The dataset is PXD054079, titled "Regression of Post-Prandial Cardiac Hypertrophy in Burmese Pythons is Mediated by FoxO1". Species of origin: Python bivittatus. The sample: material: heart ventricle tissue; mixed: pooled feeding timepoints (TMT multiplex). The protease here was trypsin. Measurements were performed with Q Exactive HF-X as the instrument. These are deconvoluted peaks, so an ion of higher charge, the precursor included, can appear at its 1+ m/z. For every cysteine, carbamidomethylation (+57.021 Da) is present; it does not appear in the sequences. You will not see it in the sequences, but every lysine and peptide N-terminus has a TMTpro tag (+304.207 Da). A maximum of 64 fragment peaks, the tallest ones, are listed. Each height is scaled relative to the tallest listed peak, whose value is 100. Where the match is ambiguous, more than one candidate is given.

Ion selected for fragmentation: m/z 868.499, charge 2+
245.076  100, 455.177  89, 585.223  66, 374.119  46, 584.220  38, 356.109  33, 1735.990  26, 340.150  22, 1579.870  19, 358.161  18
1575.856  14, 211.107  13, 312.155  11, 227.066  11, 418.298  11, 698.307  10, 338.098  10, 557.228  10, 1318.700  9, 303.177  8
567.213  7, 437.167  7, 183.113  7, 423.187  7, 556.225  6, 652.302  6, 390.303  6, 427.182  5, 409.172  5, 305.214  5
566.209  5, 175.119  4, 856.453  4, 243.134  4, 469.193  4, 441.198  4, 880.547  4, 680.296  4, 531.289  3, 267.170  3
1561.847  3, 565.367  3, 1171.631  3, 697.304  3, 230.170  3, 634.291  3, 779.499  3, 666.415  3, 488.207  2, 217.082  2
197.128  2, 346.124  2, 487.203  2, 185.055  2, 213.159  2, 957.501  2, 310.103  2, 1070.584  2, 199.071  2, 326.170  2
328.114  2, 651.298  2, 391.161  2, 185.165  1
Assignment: IFTLTPVEVEQR
Estimated confidence: 0.90
Lower-ranked matches: none
Elemental formula: C73[13C]7H131N17[15N]2O23 | Monoisotopic mass: 1734.9841 Da | Matched intensity: 13% | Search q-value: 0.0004
Fragment ions:
245.076  100 "n/a", 455.177  89 "n/a", 585.223  66 "n/a", 374.119  46 "n/a", 584.220  38 "n/a", 356.109  33 "n/a", 1735.990  26 "precursor", 340.150  22 "n/a", 1579.870  19 "n/a", 358.161  18 "n/a"
1575.856  14 "n/a", 211.107  13 "n/a", 312.155  11 "n/a", 227.066  11 "n/a", 418.298  11 "b1", 698.307  10 "n/a", 338.098  10 "n/a", 557.228  10 "n/a", 1318.700  9 "y11", 303.177  8 "y2"
567.213  7 "n/a", 437.167  7 "n/a", 183.113  7 "n/a", 423.187  7 "n/a", 556.225  6 "n/a", 652.302  6 "n/a", 390.303  6 "a1", 427.182  5 "n/a", 409.172  5 "n/a", 305.214  5 "tag ion"
566.209  5 "n/a", 175.119  4 "y1", 856.453  4 "y7", 243.134  4 "n/a", 469.193  4 "n/a", 441.198  4 "n/a", 880.547  4 "b5", 680.296  4 "n/a", 531.289  3 "y4", 267.170  3 "n/a"
1561.847  3 "n/a", 565.367  3 "b2", 1171.631  3 "y10", 697.304  3 "n/a", 230.170  3 "n/a", 634.291  3 "n/a", 779.499  3 "b4", 666.415  3 "b3", 488.207  2 "n/a", 217.082  2 "n/a"
197.128  2 "n/a", 346.124  2 "n/a", 487.203  2 "n/a", 185.055  2 "n/a", 213.159  2 "n/a", 957.501  2 "y8", 310.103  2 "n/a", 1070.584  2 "y9", 199.071  2 "n/a", 326.170  2 "n/a"
328.114  2 "n/a", 651.298  2 "n/a", 391.161  2 "n/a", 185.165  1 "n/a"